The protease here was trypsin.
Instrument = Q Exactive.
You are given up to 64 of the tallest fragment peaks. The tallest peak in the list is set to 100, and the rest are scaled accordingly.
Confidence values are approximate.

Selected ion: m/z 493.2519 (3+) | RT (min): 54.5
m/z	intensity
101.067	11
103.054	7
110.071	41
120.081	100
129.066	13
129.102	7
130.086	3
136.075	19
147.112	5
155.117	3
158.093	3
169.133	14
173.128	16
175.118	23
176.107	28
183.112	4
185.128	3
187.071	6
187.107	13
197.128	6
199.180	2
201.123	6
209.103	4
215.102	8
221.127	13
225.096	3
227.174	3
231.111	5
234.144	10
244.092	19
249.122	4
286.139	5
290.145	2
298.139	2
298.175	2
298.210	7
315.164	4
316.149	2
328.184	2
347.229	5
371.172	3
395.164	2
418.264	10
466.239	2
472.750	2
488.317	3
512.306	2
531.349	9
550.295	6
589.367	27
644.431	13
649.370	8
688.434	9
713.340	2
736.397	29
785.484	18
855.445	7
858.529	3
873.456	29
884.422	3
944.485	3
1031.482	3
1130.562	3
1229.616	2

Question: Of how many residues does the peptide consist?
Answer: Number of residues: 13.

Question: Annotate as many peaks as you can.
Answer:
175.12  y1
290.15  y2
550.30  y4
649.37  y5
736.40  y6
873.46  y7
944.49  y8
472.75  y8++
1130.56  y10
1229.62  y11
249.12  b2
158.09  y1-NH3
855.45  y7-H2O
231.11  b2-H2O
221.13  a2
187.07  DA internal
187.11  SV internal
209.10  AH internal
215.10  VD internal
225.10  HS internal
286.14  VDA internal
298.14  TVD-H2O internal
316.15  TVD internal
395.16  DAAH internal
110.07  imm(H)
120.08  imm(F)

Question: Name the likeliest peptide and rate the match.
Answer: FTVDAAHSVLFDR
Probability correct: 99%
Probable co-eluting peptide: LSPVTLLSR, 2+, precursor 493.31. Ions: b2 201.12, b3 298.18, y4 488.32, y5 589.37, y6 688.43, y7 785.48